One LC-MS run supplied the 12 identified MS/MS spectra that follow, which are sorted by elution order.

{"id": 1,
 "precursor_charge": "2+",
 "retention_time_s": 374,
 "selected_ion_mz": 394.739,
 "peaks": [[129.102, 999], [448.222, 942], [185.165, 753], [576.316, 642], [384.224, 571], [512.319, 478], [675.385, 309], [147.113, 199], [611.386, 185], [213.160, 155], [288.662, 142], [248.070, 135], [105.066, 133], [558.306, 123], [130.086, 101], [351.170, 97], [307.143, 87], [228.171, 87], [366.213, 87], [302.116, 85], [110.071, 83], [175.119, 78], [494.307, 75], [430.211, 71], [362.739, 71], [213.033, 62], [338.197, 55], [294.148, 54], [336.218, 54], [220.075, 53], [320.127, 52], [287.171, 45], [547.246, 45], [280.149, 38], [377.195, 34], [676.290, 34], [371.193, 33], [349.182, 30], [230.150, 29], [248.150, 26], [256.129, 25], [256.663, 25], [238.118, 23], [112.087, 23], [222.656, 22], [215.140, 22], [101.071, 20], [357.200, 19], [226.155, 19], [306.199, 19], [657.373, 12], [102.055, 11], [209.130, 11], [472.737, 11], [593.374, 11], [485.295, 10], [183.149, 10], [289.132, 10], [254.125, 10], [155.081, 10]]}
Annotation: 147.11 y1; 294.15 y2; 351.17 y3; 448.22 y4; 576.32 y5; 288.66 y5^2; 675.39 y6; 338.20 y6^2; 213.16 b2; 129.10 y1-18; 130.09 y1-17; 230.15 y2-64; 287.17 y3-64; 384.22 y4-64; 430.21 y4-18; 512.32 y5-64; 256.66 y5-64^2; 280.15 y5-17^2; 611.39 y6-64; 306.20 y6-64^2; 185.17 a2; 362.74 prec-64^2; 155.08 PG internal; 226.16 KP internal; 228.17 VK internal; 302.12 PGM[+15.9949] internal
Leading candidate: IVKPGM[+15.9949]K (prob. 0.99)
Elemental formula: C35H65N9O9S
Calculated mass: 787.4626 Da
Share of listed intensity explained: 81%

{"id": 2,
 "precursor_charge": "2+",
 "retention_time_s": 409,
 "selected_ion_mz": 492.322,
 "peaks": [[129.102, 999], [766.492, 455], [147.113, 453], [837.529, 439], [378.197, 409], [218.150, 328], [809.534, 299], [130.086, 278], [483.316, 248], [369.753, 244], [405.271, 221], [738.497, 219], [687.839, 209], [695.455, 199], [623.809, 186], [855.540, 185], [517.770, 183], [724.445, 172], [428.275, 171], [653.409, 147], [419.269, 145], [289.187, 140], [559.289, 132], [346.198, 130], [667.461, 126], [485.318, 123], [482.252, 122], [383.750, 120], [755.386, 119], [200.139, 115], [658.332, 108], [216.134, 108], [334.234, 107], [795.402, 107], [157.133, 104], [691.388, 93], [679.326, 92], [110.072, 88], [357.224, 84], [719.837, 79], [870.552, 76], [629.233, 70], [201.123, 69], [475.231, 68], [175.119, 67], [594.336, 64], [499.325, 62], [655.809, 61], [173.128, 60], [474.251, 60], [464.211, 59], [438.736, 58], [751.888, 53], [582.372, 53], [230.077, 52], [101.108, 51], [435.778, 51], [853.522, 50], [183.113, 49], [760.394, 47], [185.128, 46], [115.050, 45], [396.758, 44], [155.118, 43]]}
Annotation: 147.11 y1; 218.15 y2; 289.19 y3; 499.33 y5; 870.55 y8; 435.78 y8^2; 201.12 b2; 357.22 b3; 485.32 b4; 582.37 b5; 695.46 b6; 766.49 b7; 383.75 b7^2; 837.53 b8; 419.27 b8^2; 129.10 y1-18; 130.09 y1-17; 200.14 y2-18; 853.52 y8-17; 183.11 b2-18; 173.13 a2; 667.46 a6; 738.50 a7; 809.53 a8; 483.32 prec-18^2; 101.11 Imm-K
Leading candidate: ISRKPLAAK (prob. 0.99)
Elemental formula: C44H82N14O11
Calculated mass: 982.6287 Da
Share of listed intensity explained: 55%

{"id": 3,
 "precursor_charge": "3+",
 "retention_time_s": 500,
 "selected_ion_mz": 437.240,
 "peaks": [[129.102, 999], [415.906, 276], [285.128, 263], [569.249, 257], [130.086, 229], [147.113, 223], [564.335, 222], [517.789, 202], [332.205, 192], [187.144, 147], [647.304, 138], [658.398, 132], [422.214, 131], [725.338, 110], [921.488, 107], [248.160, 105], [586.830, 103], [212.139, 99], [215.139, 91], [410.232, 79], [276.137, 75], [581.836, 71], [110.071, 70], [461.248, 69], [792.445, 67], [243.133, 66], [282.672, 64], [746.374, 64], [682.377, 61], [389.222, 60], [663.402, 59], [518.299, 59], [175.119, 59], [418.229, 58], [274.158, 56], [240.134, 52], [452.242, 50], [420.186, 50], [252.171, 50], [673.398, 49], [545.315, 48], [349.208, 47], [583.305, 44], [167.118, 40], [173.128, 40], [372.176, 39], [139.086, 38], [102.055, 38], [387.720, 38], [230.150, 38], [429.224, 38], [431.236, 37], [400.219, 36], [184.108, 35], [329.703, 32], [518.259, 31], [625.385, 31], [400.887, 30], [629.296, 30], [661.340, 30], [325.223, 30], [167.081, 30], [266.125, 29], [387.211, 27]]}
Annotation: 147.11 y1; 248.16 y2; 349.21 y3; 564.34 y5; 282.67 y5^2; 663.40 y6; 332.21 y6^2; 792.45 y7; 921.49 y8; 461.25 y8^2; 517.79 y9^2; 581.84 y10^2; 276.14 b2; 389.22 b3; 518.26 b4; 647.30 b5; 746.37 b6; 129.10 y1-18; 130.09 y1-17; 230.15 y2-18; 418.23 y4-18; 274.16 y5-17^2; 387.72 y7-18^2; 452.24 y8-18^2; 212.14 b2-64; 325.22 b3-64; 583.31 b5-64; 629.30 b5-18; 682.38 b6-64; 429.22 b7-17^2; 415.91 prec-64^3; 431.24 prec-18^3; 372.18 IEE internal; 102.06 Imm-E
Leading candidate: M[+15.9949]KIEEVKSTTK (prob. 0.99)
Elemental formula: C55H100N14O20S
Calculated mass: 1308.6959 Da
Share of listed intensity explained: 64%

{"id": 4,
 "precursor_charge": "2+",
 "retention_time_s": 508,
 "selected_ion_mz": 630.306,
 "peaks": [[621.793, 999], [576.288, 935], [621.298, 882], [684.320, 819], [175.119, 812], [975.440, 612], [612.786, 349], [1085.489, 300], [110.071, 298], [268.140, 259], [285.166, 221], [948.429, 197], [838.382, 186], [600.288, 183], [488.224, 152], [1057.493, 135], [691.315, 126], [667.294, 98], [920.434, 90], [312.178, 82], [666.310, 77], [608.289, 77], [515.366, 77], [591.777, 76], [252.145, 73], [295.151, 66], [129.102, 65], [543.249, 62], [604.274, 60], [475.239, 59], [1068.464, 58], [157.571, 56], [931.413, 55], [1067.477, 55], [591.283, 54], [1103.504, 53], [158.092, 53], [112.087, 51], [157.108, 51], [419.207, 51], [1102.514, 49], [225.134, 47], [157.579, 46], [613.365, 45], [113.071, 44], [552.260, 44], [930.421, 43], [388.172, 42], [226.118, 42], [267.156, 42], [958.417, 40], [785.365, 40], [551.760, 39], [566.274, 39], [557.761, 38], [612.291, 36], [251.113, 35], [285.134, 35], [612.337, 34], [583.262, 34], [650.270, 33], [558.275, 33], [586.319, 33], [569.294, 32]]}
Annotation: 175.12 y1; 312.18 y2; 475.24 y3; 576.29 y4; 691.32 y5; 838.38 y6; 975.44 y7; 488.22 y7^2; 566.27 y8^2; 285.17 b2; 569.29 b4; 684.32 b5; 785.37 b6; 948.43 b7; 1085.49 b8; 543.25 b8^2; 157.11 y1-18; 158.09 y1-17; 295.15 y2-17; 558.28 y4-18; 958.42 y7-17; 557.76 y8-17^2; 267.16 b2-18; 268.14 b2-17; 666.31 b5-18; 667.29 b5-17; 930.42 b7-18; 1067.48 b8-18; 1068.46 b8-17; 920.43 a7; 1057.49 a8; 621.30 prec-18^2; 621.79 prec-17^2; 285.13 HF internal; 110.07 Imm-H; 112.09 Imm-R-17
Leading candidate: QRHFDTYHR (prob. 0.99)
Elemental formula: C55H78N20O15
Calculated mass: 1258.5956 Da
Share of listed intensity explained: 81%

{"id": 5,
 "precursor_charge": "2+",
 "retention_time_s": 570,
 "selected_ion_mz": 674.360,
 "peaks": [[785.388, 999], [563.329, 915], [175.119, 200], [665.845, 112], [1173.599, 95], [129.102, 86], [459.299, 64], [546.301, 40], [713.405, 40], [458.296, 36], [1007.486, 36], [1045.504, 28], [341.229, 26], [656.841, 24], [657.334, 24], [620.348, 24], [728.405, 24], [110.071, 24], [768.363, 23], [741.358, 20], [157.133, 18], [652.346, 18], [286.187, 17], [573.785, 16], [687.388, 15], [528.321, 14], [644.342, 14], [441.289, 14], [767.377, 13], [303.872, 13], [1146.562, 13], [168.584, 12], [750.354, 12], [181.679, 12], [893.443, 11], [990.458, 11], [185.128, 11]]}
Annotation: 175.12 y1; 563.33 y4; 893.44 y7; 1007.49 y8; 185.13 b2; 341.23 b3; 785.39 b7; 1045.50 b9; 1173.60 b10; 286.19 y2-17; 546.30 y4-17; 990.46 y8-17; 1146.56 y9-17; 573.79 y9-17^2; 652.35 b6-18; 767.38 b7-18; 768.36 b7-17; 157.13 a2; 665.85 prec-17^2
Leading candidate: ALRNNTDPYKR (prob. 0.99)
Elemental formula: C57H94N20O18
Calculated mass: 1346.7055 Da
Share of listed intensity explained: 85%

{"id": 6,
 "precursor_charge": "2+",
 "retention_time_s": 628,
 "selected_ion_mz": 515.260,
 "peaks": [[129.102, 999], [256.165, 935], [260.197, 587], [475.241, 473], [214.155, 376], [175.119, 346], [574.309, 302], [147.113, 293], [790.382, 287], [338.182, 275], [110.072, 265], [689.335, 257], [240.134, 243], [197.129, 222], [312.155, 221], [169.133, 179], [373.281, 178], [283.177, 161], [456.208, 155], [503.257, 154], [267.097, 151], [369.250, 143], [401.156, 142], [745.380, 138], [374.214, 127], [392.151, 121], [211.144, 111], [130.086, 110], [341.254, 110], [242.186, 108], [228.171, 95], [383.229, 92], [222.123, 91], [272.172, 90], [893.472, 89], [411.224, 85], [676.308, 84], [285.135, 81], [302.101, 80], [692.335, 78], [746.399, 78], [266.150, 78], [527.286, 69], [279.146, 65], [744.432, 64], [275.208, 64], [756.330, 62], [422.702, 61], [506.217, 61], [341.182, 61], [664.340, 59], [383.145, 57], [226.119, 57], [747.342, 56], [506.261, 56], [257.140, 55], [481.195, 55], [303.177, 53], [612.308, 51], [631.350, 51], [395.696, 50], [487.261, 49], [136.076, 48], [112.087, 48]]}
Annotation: 175.12 y1; 338.18 y2; 475.24 y3; 574.31 y4; 689.34 y5; 790.38 y6; 395.70 y6^2; 240.13 b2; 341.18 b3; 456.21 b4; 692.34 b6; 279.15 y4-17^2; 222.12 b2-18; 664.34 a6; 110.07 Imm-H; 112.09 Imm-R-17; 136.08 Imm-Y
Leading candidate: [-17.0265]-QKTDVHYR (prob. 0.99)
Elemental formula: C45H68N14O14
Calculated mass: 1028.5039 Da
Share of listed intensity explained: 30%

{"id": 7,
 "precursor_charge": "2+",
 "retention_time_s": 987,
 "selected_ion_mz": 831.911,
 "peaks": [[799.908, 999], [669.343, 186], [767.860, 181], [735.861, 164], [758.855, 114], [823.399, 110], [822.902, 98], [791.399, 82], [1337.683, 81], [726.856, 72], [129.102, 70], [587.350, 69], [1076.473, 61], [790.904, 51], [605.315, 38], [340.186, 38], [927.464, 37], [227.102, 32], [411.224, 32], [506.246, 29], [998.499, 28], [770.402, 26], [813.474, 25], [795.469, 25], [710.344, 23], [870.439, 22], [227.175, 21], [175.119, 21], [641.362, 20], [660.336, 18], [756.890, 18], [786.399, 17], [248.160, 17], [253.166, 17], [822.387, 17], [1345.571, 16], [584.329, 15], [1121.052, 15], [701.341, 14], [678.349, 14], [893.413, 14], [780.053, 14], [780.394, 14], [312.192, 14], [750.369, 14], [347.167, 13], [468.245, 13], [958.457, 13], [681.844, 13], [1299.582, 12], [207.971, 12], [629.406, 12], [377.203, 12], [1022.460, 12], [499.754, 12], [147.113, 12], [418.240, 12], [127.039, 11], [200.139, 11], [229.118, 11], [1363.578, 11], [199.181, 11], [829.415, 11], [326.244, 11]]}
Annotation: 147.11 y1; 418.24 y3; 893.41 y8; 1022.46 y9; 641.36 b5; 770.40 b6; 701.34 b12^2; 758.86 b13^2; 129.10 y1-18; 829.42 y8-64; 958.46 y9-64; 253.17 b2-17; 1337.68 b12-64; 799.91 prec-64^2; 822.90 prec-18^2; 823.40 prec-17^2
Leading candidate: IRELEEAM[+15.9949]AGERDK (prob. 0.90)
Elemental formula: C67H115N21O26S
Calculated mass: 1661.8043 Da
Share of listed intensity explained: 50%

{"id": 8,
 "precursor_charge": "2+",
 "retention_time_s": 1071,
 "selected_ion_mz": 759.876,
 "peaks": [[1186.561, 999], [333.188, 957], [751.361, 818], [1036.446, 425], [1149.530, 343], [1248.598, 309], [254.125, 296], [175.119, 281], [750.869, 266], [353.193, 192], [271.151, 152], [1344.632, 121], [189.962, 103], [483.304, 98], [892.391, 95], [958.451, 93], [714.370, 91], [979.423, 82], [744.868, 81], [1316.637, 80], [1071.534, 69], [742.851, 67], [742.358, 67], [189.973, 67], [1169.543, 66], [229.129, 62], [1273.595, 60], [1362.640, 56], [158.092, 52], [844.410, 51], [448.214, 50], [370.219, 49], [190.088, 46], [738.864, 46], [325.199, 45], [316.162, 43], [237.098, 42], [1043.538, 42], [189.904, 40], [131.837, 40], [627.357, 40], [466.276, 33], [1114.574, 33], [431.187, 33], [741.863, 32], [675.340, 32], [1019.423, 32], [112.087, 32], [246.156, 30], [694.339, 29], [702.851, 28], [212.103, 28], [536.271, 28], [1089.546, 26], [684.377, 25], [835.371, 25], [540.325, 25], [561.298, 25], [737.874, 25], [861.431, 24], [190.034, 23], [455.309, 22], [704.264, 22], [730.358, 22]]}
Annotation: 175.12 y1; 246.16 y2; 333.19 y3; 448.21 y4; 561.30 y5; 675.34 y6; 835.37 y7; 892.39 y8; 979.42 y9; 1036.45 y10; 1149.53 y11; 1248.60 y12; 702.85 y13^2; 271.15 b2; 370.22 b3; 483.30 b4; 540.33 b5; 627.36 b6; 684.38 b7; 844.41 b8; 958.45 b9; 1071.53 b10; 536.27 b10^2; 1186.56 b11; 1273.60 b12; 1344.63 b13; 158.09 y1-17; 229.13 y2-17; 316.16 y3-17; 431.19 y4-17; 1019.42 y10-17; 694.34 y13-17^2; 254.13 b2-17; 353.19 b3-17; 466.28 b4-17; 1169.54 b11-17; 455.31 a4; 1043.54 a10; 1316.64 a13; 750.87 prec-18^2; 751.36 prec-17^2; 112.09 Imm-R-17
Leading candidate: NRVIGSGC[+57.0215]NLDSAR (prob. 0.99)
Elemental formula: C59H103N23O22S
Calculated mass: 1517.7369 Da
Share of listed intensity explained: 87%

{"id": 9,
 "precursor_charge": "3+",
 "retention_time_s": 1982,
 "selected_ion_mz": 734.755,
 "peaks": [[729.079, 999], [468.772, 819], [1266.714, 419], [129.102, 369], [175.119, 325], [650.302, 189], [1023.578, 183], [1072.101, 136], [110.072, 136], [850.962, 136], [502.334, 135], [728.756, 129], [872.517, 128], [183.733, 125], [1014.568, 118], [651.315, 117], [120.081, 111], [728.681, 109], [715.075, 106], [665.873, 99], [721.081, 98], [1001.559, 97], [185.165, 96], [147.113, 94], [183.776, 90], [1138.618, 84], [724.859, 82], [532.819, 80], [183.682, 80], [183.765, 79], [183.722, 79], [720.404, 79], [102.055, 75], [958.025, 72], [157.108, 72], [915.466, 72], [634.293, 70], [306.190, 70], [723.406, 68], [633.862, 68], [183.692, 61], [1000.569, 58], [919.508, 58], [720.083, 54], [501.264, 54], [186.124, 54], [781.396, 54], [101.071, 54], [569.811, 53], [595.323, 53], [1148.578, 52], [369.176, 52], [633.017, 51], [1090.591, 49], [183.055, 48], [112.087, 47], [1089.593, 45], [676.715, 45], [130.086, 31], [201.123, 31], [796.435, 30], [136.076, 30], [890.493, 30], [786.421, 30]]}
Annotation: 175.12 y1; 502.33 y4; 872.52 y8; 1001.56 y9; 1138.62 y10; 569.81 y10^2; 1266.71 y11; 633.86 y11^2; 796.44 y14^2; 1023.58 y19^2; 306.19 b6^2; 468.77 b9^2; 532.82 b10^2; 665.87 b12^2; 850.96 b16^2; 958.03 b18^2; 1014.57 b19^2; 157.11 y1-18; 919.51 b9-17; 728.76 prec-18^3; 729.08 prec-17^3; 102.06 Imm-E; 110.07 Imm-H; 112.09 Imm-R-17
Leading candidate: RAAVGRPLDKHEGALETLLR (prob. 0.90)
Elemental formula: C95H164N32O28
Calculated mass: 2201.2393 Da
Share of listed intensity explained: 58%

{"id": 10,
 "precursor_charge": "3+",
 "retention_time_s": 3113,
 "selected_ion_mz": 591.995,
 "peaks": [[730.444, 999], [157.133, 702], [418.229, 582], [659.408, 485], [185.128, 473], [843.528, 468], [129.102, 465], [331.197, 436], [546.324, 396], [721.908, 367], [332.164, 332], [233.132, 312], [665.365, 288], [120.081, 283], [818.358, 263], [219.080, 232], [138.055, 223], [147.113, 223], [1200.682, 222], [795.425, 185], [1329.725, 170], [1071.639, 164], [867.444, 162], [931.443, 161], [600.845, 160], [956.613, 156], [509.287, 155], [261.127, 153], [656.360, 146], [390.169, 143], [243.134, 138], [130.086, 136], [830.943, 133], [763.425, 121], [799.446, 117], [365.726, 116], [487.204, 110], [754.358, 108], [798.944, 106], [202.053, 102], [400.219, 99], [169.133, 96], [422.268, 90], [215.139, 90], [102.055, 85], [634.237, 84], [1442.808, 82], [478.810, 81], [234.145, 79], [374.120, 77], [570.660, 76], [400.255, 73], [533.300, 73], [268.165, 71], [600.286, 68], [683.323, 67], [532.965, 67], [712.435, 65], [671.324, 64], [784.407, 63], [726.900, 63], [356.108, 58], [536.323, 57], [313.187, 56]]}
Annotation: 147.11 y1; 234.15 y2; 331.20 y3; 418.23 y4; 546.32 y5; 659.41 y6; 730.44 y7; 365.73 y7^2; 843.53 y8; 422.27 y8^2; 956.61 y9; 478.81 y9^2; 1071.64 y10; 536.32 y10^2; 1200.68 y11; 600.85 y11^2; 1329.73 y12; 665.37 y12^2; 1442.81 y13; 721.91 y13^2; 795.43 y14^2; 830.94 y15^2; 185.13 b2; 332.16 b3; 818.36 b7; 931.44 b8; 129.10 y1-18; 130.09 y1-17; 313.19 y3-18; 400.22 y4-18; 712.44 y7-18; 656.36 y12-18^2; 763.43 y14-64^2; 798.94 y15-64^2; 268.17 b3-64; 754.36 b7-64; 867.44 b8-64; 157.13 a2; 570.66 prec-64^3; 215.14 LE-28 internal; 219.08 AM[+15.9949] internal; 233.13 M[+15.9949]L-28 internal; 243.13 LE internal; 261.13 M[+15.9949]L internal; 356.11 EED-18 internal; 374.12 EED internal; 390.17 M[+15.9949]LE internal; 400.26 ALKS internal; 487.20 LEED internal; 102.06 Imm-E; 799.45 y15-64^2 13C
Leading candidate: LAM[+15.9949]LEEDLLALKSPSK (prob. 0.99)
Elemental formula: C78H136N18O26S
Calculated mass: 1772.9594 Da
Share of listed intensity explained: 89%

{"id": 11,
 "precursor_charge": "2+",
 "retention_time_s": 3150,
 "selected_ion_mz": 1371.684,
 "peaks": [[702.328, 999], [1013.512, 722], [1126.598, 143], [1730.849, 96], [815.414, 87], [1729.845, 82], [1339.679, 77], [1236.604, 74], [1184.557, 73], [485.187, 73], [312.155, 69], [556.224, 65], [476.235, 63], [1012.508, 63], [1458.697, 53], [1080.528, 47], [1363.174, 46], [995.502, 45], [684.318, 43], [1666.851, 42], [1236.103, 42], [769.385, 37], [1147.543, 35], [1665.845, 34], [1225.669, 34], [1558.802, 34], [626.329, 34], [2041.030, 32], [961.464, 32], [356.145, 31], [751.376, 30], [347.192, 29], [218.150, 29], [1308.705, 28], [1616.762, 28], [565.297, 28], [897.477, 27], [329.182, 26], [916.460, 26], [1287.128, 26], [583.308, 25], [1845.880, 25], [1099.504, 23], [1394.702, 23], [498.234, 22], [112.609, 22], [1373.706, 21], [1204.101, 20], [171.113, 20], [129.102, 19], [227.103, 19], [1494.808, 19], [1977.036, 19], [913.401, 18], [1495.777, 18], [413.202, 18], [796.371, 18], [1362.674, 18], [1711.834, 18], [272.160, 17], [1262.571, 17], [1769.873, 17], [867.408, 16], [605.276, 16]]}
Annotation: 218.15 y2; 347.19 y3; 476.24 y4; 605.28 y5; 702.33 y6; 815.41 y7; 916.46 y8; 1013.51 y9; 1126.60 y10; 1225.67 y11; 1558.80 y14; 1730.85 y16; 1845.88 y17; 1080.53 y19^2; 1236.10 y22^2; 171.11 b2; 272.16 b3; 583.31 b6; 769.39 b7; 897.48 b8; 1012.51 b9; 1184.56 b11; 1616.76 b15; 1729.85 b16; 2041.03 b19; 129.10 y1-18; 329.18 y3-18; 684.32 y6-18; 1308.71 y12-64; 1494.81 y14-64; 1666.85 y16-64; 1204.10 y22-64^2; 565.30 b6-18; 751.38 b7-18; 1665.85 b16-64; 1711.83 b16-18; 1977.04 b19-64; 1339.68 prec-64^2; 1362.67 prec-18^2; 1363.17 prec-17^2; 227.10 PE internal; 312.16 PVD internal; 356.15 PEE internal; 413.20 TPVD internal; 485.19 PEEE internal; 498.23 PVDW internal; 556.22 PEEEA internal; 626.33 PVDWK internal; 1236.60 y22^2 13C
Leading candidate: VATPVDWKDGDSVM[+15.9949]VLPTIPEEEAK (prob. 0.99)
Elemental formula: C121H192N28O42S
Calculated mass: 2741.3470 Da
Share of listed intensity explained: 91%

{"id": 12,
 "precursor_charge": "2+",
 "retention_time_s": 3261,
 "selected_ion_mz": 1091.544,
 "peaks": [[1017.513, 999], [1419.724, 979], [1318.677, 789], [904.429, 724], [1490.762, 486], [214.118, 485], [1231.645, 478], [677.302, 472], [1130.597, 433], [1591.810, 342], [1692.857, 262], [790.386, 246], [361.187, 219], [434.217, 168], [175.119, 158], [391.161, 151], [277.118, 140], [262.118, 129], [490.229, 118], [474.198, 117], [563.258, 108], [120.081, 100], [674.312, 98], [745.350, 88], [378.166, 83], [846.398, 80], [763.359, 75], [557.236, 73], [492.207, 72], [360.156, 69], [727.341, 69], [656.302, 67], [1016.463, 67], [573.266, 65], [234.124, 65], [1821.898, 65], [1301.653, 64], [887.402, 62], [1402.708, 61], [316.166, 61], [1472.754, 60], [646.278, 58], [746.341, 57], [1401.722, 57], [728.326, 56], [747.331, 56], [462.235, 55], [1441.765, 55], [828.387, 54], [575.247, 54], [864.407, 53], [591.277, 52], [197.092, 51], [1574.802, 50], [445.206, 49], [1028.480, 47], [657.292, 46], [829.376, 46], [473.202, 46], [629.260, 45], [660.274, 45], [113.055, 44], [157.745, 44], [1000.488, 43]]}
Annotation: 175.12 y1; 434.22 y3; 563.26 y4; 677.30 y5; 790.39 y6; 904.43 y7; 1017.51 y8; 1130.60 y9; 1231.65 y10; 1318.68 y11; 1419.72 y12; 1490.76 y13; 1591.81 y14; 1692.86 y15; 1821.90 y16; 214.12 b2; 361.19 b3; 490.23 b4; 591.28 b5; 763.36 b7; 864.41 b8; 660.27 y5-17; 887.40 y7-17; 1000.49 y8-17; 1301.65 y11-17; 1401.72 y12-18; 1402.71 y12-17; 1472.75 y13-18; 197.09 b2-17; 473.20 b4-17; 573.27 b5-18; 674.31 b6-18; 745.35 b7-18; 746.34 b7-17; 846.40 b8-18; 462.24 a4; 234.12 NF-28 internal; 262.12 NF internal; 277.12 FE internal; 360.16 FET-18 internal; 378.17 FET internal; 391.16 NFE internal; 492.21 NFET internal; 120.08 Imm-F
Leading candidate: VNFETTATSTILNINEC[+57.0215]VR (prob. 0.99)
Elemental formula: C92H152N26O33S
Calculated mass: 2181.0736 Da
Share of listed intensity explained: 89%

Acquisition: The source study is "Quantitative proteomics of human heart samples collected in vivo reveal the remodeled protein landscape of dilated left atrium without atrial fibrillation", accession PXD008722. Organism: Homo sapiens. Experimental condition: material: right atrium biopsy; clinical group: mitral valve regurgitation; fraction: 1. Peptides were produced with trypsin as the protease. Setup: Q Exactive, HCD.